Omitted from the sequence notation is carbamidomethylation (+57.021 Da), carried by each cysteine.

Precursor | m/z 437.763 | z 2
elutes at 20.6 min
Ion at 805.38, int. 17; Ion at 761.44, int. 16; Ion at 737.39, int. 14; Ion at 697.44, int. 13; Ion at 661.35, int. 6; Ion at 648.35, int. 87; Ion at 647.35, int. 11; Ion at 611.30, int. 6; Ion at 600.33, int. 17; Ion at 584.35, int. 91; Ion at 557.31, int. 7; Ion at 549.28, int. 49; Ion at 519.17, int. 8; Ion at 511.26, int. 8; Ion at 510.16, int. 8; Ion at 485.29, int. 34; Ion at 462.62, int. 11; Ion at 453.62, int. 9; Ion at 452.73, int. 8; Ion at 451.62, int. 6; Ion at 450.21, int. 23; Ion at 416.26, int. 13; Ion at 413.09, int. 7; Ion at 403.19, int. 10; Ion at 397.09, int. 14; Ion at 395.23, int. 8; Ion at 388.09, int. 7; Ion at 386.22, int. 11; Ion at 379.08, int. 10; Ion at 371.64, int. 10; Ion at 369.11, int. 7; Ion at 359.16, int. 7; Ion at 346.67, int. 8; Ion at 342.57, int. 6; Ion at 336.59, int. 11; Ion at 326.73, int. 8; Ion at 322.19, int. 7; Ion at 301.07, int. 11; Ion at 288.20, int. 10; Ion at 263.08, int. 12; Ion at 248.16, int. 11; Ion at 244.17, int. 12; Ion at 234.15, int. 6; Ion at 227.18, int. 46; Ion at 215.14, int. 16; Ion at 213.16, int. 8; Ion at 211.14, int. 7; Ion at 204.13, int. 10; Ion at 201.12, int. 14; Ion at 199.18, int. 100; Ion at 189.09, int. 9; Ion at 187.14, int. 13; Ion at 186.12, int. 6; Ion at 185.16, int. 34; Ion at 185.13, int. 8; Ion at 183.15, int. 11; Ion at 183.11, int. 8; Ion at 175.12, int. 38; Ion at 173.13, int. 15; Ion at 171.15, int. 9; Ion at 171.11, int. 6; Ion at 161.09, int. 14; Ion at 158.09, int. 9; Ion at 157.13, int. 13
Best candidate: LLVVM[Oxidation]QR
Estimated confidence: 0.99
PTMs: oxidation on M5 | Elemental formula: C38H71N11O10S | Monoisotopic mass: 873.5106 Da | Bond coverage: 5 of 6 | Measured neutral mass: 873.511 Da
Peak annotations: 158.09 = y1-NH3+, 175.12 = y1+, 199.18 = a2+, 227.18 = b2+, 386.22 = y3-CH4SO+, 450.21 = y3+, 485.29 = y4-CH4SO+, 549.28 = y4+, 584.35 = y5-CH4SO+, 648.35 = y5+, 697.44 = y6-CH4SO+, 761.44 = y6+

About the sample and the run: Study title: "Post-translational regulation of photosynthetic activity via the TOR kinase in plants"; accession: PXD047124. Organism: Nicotiana benthamiana. Sample conditions: material: leaf; treatment: biotin labelling; time: 30 min; extract: streptavidin enrichment of biotinylated proteins. enzyme=trypsin. Fragment spectra were generated by HCD and measured on Q Exactive.